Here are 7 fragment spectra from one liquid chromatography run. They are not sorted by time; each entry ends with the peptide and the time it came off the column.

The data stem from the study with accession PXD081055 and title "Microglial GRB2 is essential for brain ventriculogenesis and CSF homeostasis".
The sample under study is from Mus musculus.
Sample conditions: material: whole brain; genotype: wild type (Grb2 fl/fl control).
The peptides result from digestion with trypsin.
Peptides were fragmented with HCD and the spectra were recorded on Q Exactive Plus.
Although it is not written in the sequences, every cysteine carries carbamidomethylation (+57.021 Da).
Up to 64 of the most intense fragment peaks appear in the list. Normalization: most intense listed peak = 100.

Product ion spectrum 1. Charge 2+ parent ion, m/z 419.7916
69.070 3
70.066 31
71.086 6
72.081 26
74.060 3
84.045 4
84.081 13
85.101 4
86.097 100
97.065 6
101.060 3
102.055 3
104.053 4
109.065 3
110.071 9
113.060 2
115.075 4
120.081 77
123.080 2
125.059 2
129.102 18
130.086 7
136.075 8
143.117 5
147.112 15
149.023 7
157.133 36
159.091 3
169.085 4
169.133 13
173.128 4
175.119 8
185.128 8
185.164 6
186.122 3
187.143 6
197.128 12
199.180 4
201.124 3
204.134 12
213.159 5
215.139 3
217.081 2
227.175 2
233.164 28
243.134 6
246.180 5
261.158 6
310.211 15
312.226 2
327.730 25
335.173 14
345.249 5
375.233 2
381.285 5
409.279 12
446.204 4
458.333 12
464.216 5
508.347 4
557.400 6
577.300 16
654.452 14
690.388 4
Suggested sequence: ALPVLVVK [firm]
Assignments:
69.070 3 "n/a"
70.066 31 "imm. P"
71.086 6 "n/a"
72.081 26 "imm. V"
74.060 3 "n/a"
84.045 4 "n/a"
84.081 13 "imm. K-NH3"
85.101 4 "n/a"
86.097 100 "imm. L/I"
97.065 6 "n/a"
101.060 3 "n/a"
102.055 3 "n/a"
104.053 4 "n/a"
109.065 3 "n/a"
110.071 9 "n/a"
113.060 2 "n/a"
115.075 4 "n/a"
120.081 77 "n/a"
123.080 2 "n/a"
125.059 2 "n/a"
129.102 18 "y1-H2O"
130.086 7 "y1-NH3"
136.075 8 "n/a"
143.117 5 "n/a"
147.112 15 "y1"
149.023 7 "n/a"
157.133 36 "a2"
159.091 3 "n/a"
169.085 4 "n/a"
169.133 13 "internal PV-CO"
173.128 4 "n/a"
175.119 8 "n/a"
185.128 8 "b2"
185.164 6 "internal VL-CO"
186.122 3 "n/a"
187.143 6 "n/a"
197.128 12 "internal PV"
199.180 4 "n/a"
201.124 3 "n/a"
204.134 12 "n/a"
213.159 5 "internal VL"
215.139 3 "n/a"
217.081 2 "n/a"
227.175 2 "n/a"
233.164 28 "n/a"
243.134 6 "n/a"
246.180 5 "y2"
261.158 6 "n/a"
310.211 15 "internal LPV"
312.226 2 "internal VLV"
327.730 25 "y6^2"
335.173 14 "n/a"
345.249 5 "y3"
375.233 2 "n/a"
381.285 5 "n/a"
409.279 12 "internal PVLV"
446.204 4 "n/a"
458.333 12 "y4"
464.216 5 "n/a"
508.347 4 "internal PVLVV"
557.400 6 "y5"
577.300 16 "n/a"
654.452 14 "y6"
690.388 4 "n/a"
Probably mixed in: FLLEMGK, charge 2, m/z 419.23; its peaks: 204.134 [y2], 261.158 [b2], 335.173 [y3], 464.216 [y4], 577.300 [y5], 690.388 [y6]
Recorded at 88.5 min

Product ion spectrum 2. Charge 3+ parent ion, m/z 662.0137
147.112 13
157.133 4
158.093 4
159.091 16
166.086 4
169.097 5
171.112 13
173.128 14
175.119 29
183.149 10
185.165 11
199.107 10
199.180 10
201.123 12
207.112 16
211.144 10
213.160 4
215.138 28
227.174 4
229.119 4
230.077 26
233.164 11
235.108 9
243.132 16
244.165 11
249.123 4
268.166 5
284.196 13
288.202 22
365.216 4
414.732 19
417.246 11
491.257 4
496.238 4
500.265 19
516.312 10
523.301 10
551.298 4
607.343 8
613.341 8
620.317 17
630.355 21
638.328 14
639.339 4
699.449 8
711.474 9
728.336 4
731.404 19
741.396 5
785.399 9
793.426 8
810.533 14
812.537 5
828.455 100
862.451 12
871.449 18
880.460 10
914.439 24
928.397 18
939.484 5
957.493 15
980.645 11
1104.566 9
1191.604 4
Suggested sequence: IEPPLGWSFEPTNVELR [firm]
Assignments:
147.112 13 "n/a"
157.133 4 "n/a"
158.093 4 "y1-NH3"
159.091 16 "imm. W"
166.086 4 "n/a"
169.097 5 "n/a"
171.112 13 "internal LG"
173.128 14 "n/a"
175.119 29 "y1"
183.149 10 "internal PL-CO"
185.165 11 "n/a"
199.107 10 "internal PT"
199.180 10 "n/a"
201.123 12 "internal VE-CO"
207.112 16 "internal SF-CO"
211.144 10 "internal PL"
213.160 4 "n/a"
215.138 28 "a2"
227.174 4 "n/a"
229.119 4 "internal VE"
230.077 26 "n/a"
233.164 11 "n/a"
235.108 9 "internal SF"
243.132 16 "b2"
244.165 11 "n/a"
249.123 4 "n/a"
268.166 5 "internal PLG"
284.196 13 "n/a"
288.202 22 "y2"
365.216 4 "internal PPLG"
414.732 19 "y7^2"
417.246 11 "y3"
491.257 4 "n/a"
496.238 4 "n/a"
500.265 19 "n/a"
516.312 10 "y4"
523.301 10 "n/a"
551.298 4 "internal PPLGW"
607.343 8 "b6"
613.341 8 "n/a"
620.317 17 "n/a"
630.355 21 "y5"
638.328 14 "internal PPLGWS"
639.339 4 "n/a"
699.449 8 "n/a"
711.474 9 "n/a"
728.336 4 "n/a"
731.404 19 "y6"
741.396 5 "n/a"
785.399 9 "n/a"
793.426 8 "b7"
810.533 14 "n/a"
812.537 5 "n/a"
828.455 100 "y7"
862.451 12 "b8-H2O"
871.449 18 "y15^2"
880.460 10 "b8"
914.439 24 "n/a"
928.397 18 "n/a"
939.484 5 "y8-H2O"
957.493 15 "y8"
980.645 11 "n/a"
1104.566 9 "y9"
1191.604 4 "y10"
Recorded at 143.7 min

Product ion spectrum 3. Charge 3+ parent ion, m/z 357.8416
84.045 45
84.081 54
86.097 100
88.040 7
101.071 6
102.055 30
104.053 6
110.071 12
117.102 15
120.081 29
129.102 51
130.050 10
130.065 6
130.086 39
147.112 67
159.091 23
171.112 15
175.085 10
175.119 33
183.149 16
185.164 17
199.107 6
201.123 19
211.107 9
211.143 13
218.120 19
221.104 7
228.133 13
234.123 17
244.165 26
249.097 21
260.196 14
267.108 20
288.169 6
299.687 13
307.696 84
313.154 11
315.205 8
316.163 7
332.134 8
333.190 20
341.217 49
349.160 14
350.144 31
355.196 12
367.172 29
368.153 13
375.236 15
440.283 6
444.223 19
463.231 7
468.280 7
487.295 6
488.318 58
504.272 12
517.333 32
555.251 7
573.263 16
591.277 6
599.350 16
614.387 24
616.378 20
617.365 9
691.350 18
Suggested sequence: EHTIEEWK [firm]
Assignments:
84.045 45 "imm. E-H2O"
84.081 54 "imm. K-NH3"
86.097 100 "imm. L/I"
88.040 7 "n/a"
101.071 6 "n/a"
102.055 30 "a1"
104.053 6 "n/a"
110.071 12 "imm. H"
117.102 15 "n/a"
120.081 29 "n/a"
129.102 51 "y1-H2O"
130.050 10 "n/a"
130.065 6 "n/a"
130.086 39 "y1-NH3"
147.112 67 "y1"
159.091 23 "imm. W"
171.112 15 "n/a"
175.085 10 "n/a"
175.119 33 "n/a"
183.149 16 "n/a"
185.164 17 "n/a"
199.107 6 "n/a"
201.123 19 "n/a"
211.107 9 "n/a"
211.143 13 "n/a"
218.120 19 "n/a"
221.104 7 "n/a"
228.133 13 "n/a"
234.123 17 "n/a"
244.165 26 "n/a"
249.097 21 "b2-H2O"
260.196 14 "n/a"
267.108 20 "b2"
288.169 6 "n/a"
299.687 13 "n/a"
307.696 84 "n/a"
313.154 11 "n/a"
315.205 8 "n/a"
316.163 7 "y2-NH3"
332.134 8 "n/a"
333.190 20 "y2"
341.217 49 "n/a"
349.160 14 "n/a"
350.144 31 "b3-H2O"
355.196 12 "n/a"
367.172 29 "n/a"
368.153 13 "b3"
375.236 15 "n/a"
440.283 6 "n/a"
444.223 19 "y3-H2O"
463.231 7 "b4-H2O"
468.280 7 "n/a"
487.295 6 "n/a"
488.318 58 "n/a"
504.272 12 "n/a"
517.333 32 "n/a"
555.251 7 "n/a"
573.263 16 "y4-H2O"
591.277 6 "y4"
599.350 16 "n/a"
614.387 24 "n/a"
616.378 20 "n/a"
617.365 9 "n/a"
691.350 18 "n/a"
Recorded at 36.2 min

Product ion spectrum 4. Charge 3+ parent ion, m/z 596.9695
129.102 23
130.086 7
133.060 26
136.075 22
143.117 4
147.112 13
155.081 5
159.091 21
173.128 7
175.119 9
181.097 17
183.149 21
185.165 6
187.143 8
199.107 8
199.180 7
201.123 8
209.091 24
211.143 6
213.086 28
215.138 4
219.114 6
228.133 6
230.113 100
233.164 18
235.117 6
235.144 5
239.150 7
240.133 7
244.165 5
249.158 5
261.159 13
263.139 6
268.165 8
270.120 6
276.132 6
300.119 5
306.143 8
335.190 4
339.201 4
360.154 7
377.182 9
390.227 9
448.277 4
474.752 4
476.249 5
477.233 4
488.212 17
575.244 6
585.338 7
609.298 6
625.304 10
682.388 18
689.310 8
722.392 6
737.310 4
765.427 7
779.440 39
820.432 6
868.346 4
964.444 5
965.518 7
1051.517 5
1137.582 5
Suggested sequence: EPPLGASGDWPPHLSTK [firm]
Assignments:
129.102 23 "y1-H2O"
130.086 7 "y1-NH3"
133.060 26 "n/a"
136.075 22 "n/a"
143.117 4 "n/a"
147.112 13 "y1"
155.081 5 "n/a"
159.091 21 "imm. W"
173.128 7 "n/a"
175.119 9 "n/a"
181.097 17 "n/a"
183.149 21 "n/a"
185.165 6 "n/a"
187.143 8 "n/a"
199.107 8 "a2"
199.180 7 "n/a"
201.123 8 "n/a"
209.091 24 "b2-H2O"
211.143 6 "n/a"
213.086 28 "n/a"
215.138 4 "n/a"
219.114 6 "n/a"
228.133 6 "n/a"
230.113 100 "n/a"
233.164 18 "n/a"
235.117 6 "n/a"
235.144 5 "n/a"
239.150 7 "n/a"
240.133 7 "n/a"
244.165 5 "n/a"
249.158 5 "n/a"
261.159 13 "n/a"
263.139 6 "n/a"
268.165 8 "internal PLG"
270.120 6 "n/a"
276.132 6 "n/a"
300.119 5 "n/a"
306.143 8 "b3-H2O"
335.190 4 "y3"
339.201 4 "internal PLGA"
360.154 7 "n/a"
377.182 9 "n/a"
390.227 9 "y7^2"
448.277 4 "y4"
474.752 4 "y8-NH3^2"
476.249 5 "b5-H2O"
477.233 4 "n/a"
488.212 17 "n/a"
575.244 6 "n/a"
585.338 7 "y5"
609.298 6 "n/a"
625.304 10 "n/a"
682.388 18 "y6"
689.310 8 "n/a"
722.392 6 "n/a"
737.310 4 "n/a"
765.427 7 "n/a"
779.440 39 "y7"
820.432 6 "n/a"
868.346 4 "n/a"
964.444 5 "n/a"
965.518 7 "y8"
1051.517 5 "n/a"
1137.582 5 "y10"
Recorded at 91.3 min

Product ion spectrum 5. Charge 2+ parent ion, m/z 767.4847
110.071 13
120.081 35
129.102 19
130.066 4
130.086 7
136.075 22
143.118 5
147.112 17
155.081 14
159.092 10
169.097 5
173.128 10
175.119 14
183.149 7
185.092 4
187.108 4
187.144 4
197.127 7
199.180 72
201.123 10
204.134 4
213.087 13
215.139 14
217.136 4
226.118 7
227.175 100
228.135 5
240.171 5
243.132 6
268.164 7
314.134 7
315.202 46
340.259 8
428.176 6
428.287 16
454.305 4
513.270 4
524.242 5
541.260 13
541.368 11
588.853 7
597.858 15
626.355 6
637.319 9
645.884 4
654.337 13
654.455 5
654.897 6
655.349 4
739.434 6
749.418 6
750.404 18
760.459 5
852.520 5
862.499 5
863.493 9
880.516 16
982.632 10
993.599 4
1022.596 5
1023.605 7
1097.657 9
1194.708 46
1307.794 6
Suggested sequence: ILLPDTNLLLLPAK [firm]
Assignments:
110.071 13 "n/a"
120.081 35 "n/a"
129.102 19 "y1-H2O"
130.066 4 "n/a"
130.086 7 "y1-NH3"
136.075 22 "n/a"
143.118 5 "n/a"
147.112 17 "y1"
155.081 14 "n/a"
159.092 10 "n/a"
169.097 5 "internal PA"
173.128 10 "n/a"
175.119 14 "n/a"
183.149 7 "n/a"
185.092 4 "internal PD-CO"
187.108 4 "n/a"
187.144 4 "n/a"
197.127 7 "n/a"
199.180 72 "a2"
201.123 10 "y2-NH3"
204.134 4 "n/a"
213.087 13 "internal PD"
215.139 14 "n/a"
217.136 4 "n/a"
226.118 7 "n/a"
227.175 100 "b2"
228.135 5 "internal NL"
240.171 5 "n/a"
243.132 6 "n/a"
268.164 7 "n/a"
314.134 7 "internal PDT"
315.202 46 "y3"
340.259 8 "b3"
428.176 6 "internal PDTN"
428.287 16 "y4"
454.305 4 "internal NLLL"
513.270 4 "n/a"
524.242 5 "n/a"
541.260 13 "internal PDTNL"
541.368 11 "y5"
588.853 7 "y11-H2O^2"
597.858 15 "y11^2"
626.355 6 "n/a"
637.319 9 "n/a"
645.884 4 "y12-NH3^2"
654.337 13 "n/a"
654.455 5 "y6"
654.897 6 "n/a"
655.349 4 "n/a"
739.434 6 "n/a"
749.418 6 "b7-H2O"
750.404 18 "b7-NH3"
760.459 5 "n/a"
852.520 5 "a8"
862.499 5 "b8-H2O"
863.493 9 "b8-NH3"
880.516 16 "b8"
982.632 10 "y9"
993.599 4 "b9"
1022.596 5 "n/a"
1023.605 7 "n/a"
1097.657 9 "y10"
1194.708 46 "y11"
1307.794 6 "y12"
Recorded at 153.2 min

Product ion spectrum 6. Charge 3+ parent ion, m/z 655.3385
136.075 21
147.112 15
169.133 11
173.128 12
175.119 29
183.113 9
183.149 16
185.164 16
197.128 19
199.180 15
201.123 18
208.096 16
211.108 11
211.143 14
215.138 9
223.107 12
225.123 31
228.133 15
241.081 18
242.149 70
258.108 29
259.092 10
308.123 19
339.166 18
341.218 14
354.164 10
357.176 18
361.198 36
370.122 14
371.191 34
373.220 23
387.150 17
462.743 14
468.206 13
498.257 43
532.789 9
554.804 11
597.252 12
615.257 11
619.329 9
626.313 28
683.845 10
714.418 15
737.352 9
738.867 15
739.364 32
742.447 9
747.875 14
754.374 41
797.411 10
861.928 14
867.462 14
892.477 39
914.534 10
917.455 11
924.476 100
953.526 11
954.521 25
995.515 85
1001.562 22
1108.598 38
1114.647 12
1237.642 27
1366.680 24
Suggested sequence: LQEVQEELAGLQQHWR [firm]
Assignments:
136.075 21 "n/a"
147.112 15 "n/a"
169.133 11 "n/a"
173.128 12 "n/a"
175.119 29 "y1"
183.113 9 "n/a"
183.149 16 "n/a"
185.164 16 "n/a"
197.128 19 "n/a"
199.180 15 "n/a"
201.123 18 "n/a"
208.096 16 "n/a"
211.108 11 "n/a"
211.143 14 "n/a"
215.138 9 "n/a"
223.107 12 "n/a"
225.123 31 "b2-NH3"
228.133 15 "internal VQ"
241.081 18 "internal EE-H2O"
242.149 70 "b2"
258.108 29 "internal QE"
259.092 10 "internal EE"
308.123 19 "n/a"
339.166 18 "internal QEV-H2O"
341.218 14 "n/a"
354.164 10 "b3-NH3"
357.176 18 "internal QEV"
361.198 36 "y2"
370.122 14 "n/a"
371.191 34 "b3"
373.220 23 "n/a"
387.150 17 "internal QEE"
462.743 14 "y7^2"
468.206 13 "n/a"
498.257 43 "y3"
532.789 9 "n/a"
554.804 11 "y9^2"
597.252 12 "n/a"
615.257 11 "n/a"
619.329 9 "y10^2"
626.313 28 "y4"
683.845 10 "y11^2"
714.418 15 "n/a"
737.352 9 "y5-NH3"
738.867 15 "y12-H2O^2"
739.364 32 "y12-NH3^2"
742.447 9 "n/a"
747.875 14 "y12^2"
754.374 41 "y5"
797.411 10 "y13^2"
861.928 14 "y14^2"
867.462 14 "y6"
892.477 39 "n/a"
914.534 10 "n/a"
917.455 11 "n/a"
924.476 100 "y7"
953.526 11 "n/a"
954.521 25 "n/a"
995.515 85 "y8"
1001.562 22 "n/a"
1108.598 38 "y9"
1114.647 12 "n/a"
1237.642 27 "y10"
1366.680 24 "y11"
Recorded at 109.7 min

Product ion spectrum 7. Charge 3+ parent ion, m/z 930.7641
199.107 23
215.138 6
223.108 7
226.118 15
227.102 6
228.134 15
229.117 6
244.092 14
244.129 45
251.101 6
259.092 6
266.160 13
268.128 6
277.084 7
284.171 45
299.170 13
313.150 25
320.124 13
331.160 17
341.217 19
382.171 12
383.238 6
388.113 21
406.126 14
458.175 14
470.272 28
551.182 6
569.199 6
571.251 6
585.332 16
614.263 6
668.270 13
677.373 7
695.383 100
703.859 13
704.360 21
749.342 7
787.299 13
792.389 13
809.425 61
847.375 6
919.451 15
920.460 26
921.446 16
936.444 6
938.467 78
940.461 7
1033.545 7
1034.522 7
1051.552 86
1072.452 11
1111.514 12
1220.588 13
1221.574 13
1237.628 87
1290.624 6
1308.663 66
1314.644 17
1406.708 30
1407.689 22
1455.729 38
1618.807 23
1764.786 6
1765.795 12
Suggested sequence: SGVSSSYVEEM[+15.9949]YFAWLENPQSVHK [firm]
Assignments:
199.107 23 "n/a"
215.138 6 "n/a"
223.108 7 "internal SY-CO"
226.118 15 "b3-H2O"
227.102 6 "n/a"
228.134 15 "n/a"
229.117 6 "internal VE"
244.092 14 "internal EN"
244.129 45 "b3"
251.101 6 "internal SY"
259.092 6 "internal EE"
266.160 13 "y2-H2O"
268.128 6 "n/a"
277.084 7 "internal EM[+15.9949]"
284.171 45 "y2"
299.170 13 "n/a"
313.150 25 "b4-H2O"
320.124 13 "n/a"
331.160 17 "b4"
341.217 19 "n/a"
382.171 12 "n/a"
383.238 6 "y3"
388.113 21 "internal EEM[+15.9949]-H2O"
406.126 14 "internal EEM[+15.9949]"
458.175 14 "internal M[+15.9949]YF"
470.272 28 "y4"
551.182 6 "n/a"
569.199 6 "n/a"
571.251 6 "n/a"
585.332 16 "n/a"
614.263 6 "n/a"
668.270 13 "n/a"
677.373 7 "y6-H2O"
695.383 100 "y6"
703.859 13 "n/a"
704.360 21 "n/a"
749.342 7 "b8-H2O"
787.299 13 "n/a"
792.389 13 "n/a"
809.425 61 "y7"
847.375 6 "n/a"
919.451 15 "n/a"
920.460 26 "y8-H2O"
921.446 16 "y8-NH3"
936.444 6 "n/a"
938.467 78 "y8"
940.461 7 "n/a"
1033.545 7 "y9-H2O"
1034.522 7 "y9-NH3"
1051.552 86 "y9"
1072.452 11 "n/a"
1111.514 12 "n/a"
1220.588 13 "n/a"
1221.574 13 "n/a"
1237.628 87 "y10"
1290.624 6 "n/a"
1308.663 66 "y11"
1314.644 17 "n/a"
1406.708 30 "n/a"
1407.689 22 "n/a"
1455.729 38 "y12"
1618.807 23 "y13"
1764.786 6 "n/a"
1765.795 12 "n/a"
Recorded at 137.8 min